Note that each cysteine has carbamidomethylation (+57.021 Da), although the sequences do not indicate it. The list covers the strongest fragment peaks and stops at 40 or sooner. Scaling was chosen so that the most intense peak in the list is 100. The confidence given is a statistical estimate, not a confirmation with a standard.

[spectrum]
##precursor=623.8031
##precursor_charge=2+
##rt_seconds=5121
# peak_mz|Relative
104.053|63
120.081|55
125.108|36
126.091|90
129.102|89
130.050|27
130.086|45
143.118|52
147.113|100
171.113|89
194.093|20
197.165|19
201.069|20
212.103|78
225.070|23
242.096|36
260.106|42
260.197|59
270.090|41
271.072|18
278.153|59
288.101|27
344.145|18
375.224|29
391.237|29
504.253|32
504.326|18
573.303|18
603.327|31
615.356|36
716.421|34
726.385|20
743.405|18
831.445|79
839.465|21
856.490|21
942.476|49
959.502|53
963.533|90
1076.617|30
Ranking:
* (ac)-NMQDLVEDLK: 0.65
* another sequence or form: 0.35
Neutral mass: 1245.592 Da
Assigned peaks: immonium M (104.053), y1-H2O (129.102), y1-NH3 (130.086), y1 (147.113), a2 (260.106), y2 (260.197), b2-H2O (270.090), b2-NH3 (271.072), b2 (288.101), internal VED (344.145), y3 (375.224), y6 (716.421), y7 (831.445), y8-NH3 (942.476), y8 (959.502)

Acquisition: In terms of species, the sample is from Homo sapiens. Experimental condition: material: wound fluid; clinical group: fingertip amputation wound; treatment: silicone finger cap. Protease: trypsin. Analysis was carried out on Q Exactive HF.